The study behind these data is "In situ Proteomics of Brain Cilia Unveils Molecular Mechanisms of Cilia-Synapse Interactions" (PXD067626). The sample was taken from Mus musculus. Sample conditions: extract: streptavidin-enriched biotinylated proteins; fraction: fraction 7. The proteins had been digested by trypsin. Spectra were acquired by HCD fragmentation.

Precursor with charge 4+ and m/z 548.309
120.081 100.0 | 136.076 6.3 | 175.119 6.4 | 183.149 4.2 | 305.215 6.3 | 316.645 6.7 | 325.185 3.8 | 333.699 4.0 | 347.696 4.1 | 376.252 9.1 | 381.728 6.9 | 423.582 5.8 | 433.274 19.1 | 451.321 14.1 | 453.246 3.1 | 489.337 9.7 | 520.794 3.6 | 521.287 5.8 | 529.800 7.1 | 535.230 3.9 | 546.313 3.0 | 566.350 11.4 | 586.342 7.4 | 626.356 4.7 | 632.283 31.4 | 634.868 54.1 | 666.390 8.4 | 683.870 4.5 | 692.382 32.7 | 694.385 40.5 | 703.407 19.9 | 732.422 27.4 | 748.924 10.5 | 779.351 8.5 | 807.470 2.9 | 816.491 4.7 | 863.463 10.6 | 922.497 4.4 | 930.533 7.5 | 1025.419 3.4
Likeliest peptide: [TMTpro]-QNFIDPLQNLHDK[TMTpro]
Match confidence: 99%
Calculated monoisotopic mass: 2189.2090 Da
Cleavages seen: 11 of 12
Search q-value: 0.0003
Source protein: Endophilin-A1 (Sh3gl2, Q62420)
Observed mass: 2189.207 Da
Order not fixed by the main ion series: N2-F3
What each peak is: 120.08 (immonium F); 305.22 (intact tag); 423.58 (y8^3); 433.27 (b1); 451.32 (y1); 453.25 (PLQN internal); 520.79 (y6-H2O^2); 521.29 (y6-NH3^2); 529.80 (y6^2); 566.35 (y2); 586.34 (y7^2); 626.36 (y8-NH3^2); 634.87 (y8^2); 666.39 (a3); 683.87 (y9-NH3^2); 692.38 (y9^2); 694.39 (b3); 703.41 (y3); 748.92 (y10^2); 807.47 (b4); 816.49 (y4); 922.50 (b5); 930.53 (y5)